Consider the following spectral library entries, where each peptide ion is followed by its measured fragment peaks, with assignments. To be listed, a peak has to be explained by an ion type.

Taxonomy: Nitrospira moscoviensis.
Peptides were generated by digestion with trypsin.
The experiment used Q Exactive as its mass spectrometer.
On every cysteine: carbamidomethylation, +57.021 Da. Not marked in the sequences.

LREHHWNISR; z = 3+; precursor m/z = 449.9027
110.071;100 H immonium
159.091;36 W immonium
175.118;18 y1
253.164;9 b2-NH3
375.232;13 y3
399.229;10 b3
489.274;28 y4
536.287;38 b4
673.344;14 b5
675.351;33 y5
Estimated confidence: 0.99

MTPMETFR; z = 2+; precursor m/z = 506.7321
74.060;27 T immonium
84.045;14 E-H2O immonium
104.053;57 M immonium
112.087;17 R-NH3 immonium
120.080;54 F immonium
158.092;13 y1-NH3
175.118;72 y1
205.100;73 a2
233.094;35 b2
358.141;15 internal-PME
390.686;60 y6(2+)
423.231;28 y3
552.274;58 y4
683.313;74 y5
780.366;100 y6
Estimated confidence: 0.99

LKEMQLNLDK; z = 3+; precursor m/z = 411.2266
86.097;100 L/I immonium
87.055;8 N immonium
101.071;17 Q immonium
104.053;15 M immonium
129.102;61 y1-H2O
130.086;16 y1-NH3
147.112;25 y1
242.185;9 b2
244.127;6 y2-H2O
262.138;34 y2
353.216;6 b3-H2O
371.226;12 b3
375.222;15 y3
472.238;9 y4-NH3
489.265;21 y4
602.346;11 y5
713.382;5 y6-NH3
Estimated confidence: 0.99

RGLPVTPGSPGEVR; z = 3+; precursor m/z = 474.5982
102.055;12 E immonium
127.086;18 internal-PG-CO
155.081;57 internal-PG
175.118;54 y1
201.122;17 internal-VT
212.636;18 b4(2+)
242.112;31 internal-PGS
274.186;55 y2
279.155;29 y5(2+)
284.123;13 internal-PGE
313.665;15 y6-H2O(2+)
327.212;65 b3
399.707;28 y8(2+)
460.251;21 y4
495.338;68 a5
523.333;100 b5
557.302;74 y5
596.386;46 a6
606.366;17 b6-H2O
624.379;50 b6
644.333;23 y6
701.353;68 y7
798.407;90 y8
Estimated confidence: 0.99